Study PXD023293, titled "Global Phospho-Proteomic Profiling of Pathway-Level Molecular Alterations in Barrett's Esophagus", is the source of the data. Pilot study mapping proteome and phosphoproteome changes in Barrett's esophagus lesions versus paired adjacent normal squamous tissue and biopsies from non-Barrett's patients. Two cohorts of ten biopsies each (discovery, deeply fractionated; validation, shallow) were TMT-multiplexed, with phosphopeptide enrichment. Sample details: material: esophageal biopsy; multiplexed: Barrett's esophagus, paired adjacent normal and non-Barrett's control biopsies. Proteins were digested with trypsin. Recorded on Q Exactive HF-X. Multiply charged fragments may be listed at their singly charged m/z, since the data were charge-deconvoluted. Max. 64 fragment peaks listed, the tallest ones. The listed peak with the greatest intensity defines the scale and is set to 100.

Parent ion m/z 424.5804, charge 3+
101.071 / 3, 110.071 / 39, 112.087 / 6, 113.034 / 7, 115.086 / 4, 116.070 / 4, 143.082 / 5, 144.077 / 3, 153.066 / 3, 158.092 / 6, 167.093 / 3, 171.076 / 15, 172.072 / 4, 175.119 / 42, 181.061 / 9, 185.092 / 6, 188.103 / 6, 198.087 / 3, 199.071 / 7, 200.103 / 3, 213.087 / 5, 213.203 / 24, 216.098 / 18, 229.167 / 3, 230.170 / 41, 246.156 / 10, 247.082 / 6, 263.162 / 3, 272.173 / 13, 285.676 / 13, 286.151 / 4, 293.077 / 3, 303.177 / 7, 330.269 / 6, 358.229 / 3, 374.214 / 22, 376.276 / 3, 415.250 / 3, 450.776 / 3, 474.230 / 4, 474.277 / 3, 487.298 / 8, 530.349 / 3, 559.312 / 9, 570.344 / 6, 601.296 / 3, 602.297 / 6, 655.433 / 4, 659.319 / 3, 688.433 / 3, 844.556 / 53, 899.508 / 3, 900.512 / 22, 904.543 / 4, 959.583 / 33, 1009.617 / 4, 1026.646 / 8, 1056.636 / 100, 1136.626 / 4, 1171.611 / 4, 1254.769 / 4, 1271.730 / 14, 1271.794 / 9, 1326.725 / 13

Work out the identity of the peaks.
175.119 y1
303.177 y2
374.214 y3
487.298 y4
844.556 y5
959.583 y6
1056.636 y7
216.098 b2
158.092 y1-NH3
286.151 y2-NH3
198.087 b2-H2O
199.071 b2-NH3
188.103 a2
1271.730 precursor
185.092 int PD-CO
200.103 int AQ
213.087 int PD
570.344 int PDK[+229.1629]
101.071 Q immonium
112.087 R-NH3 immonium
230.170 intact tag

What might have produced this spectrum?
TNPDK[+229.1629]IAQR
Confidence: secure

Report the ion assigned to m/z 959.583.
The peak at m/z 959.583 is y6: the last 6 residues (DKIAQR), charge 1+.

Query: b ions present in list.
b2.

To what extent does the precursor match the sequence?
The error is -0.2 ppm, given a calculated m/z of 424.5805.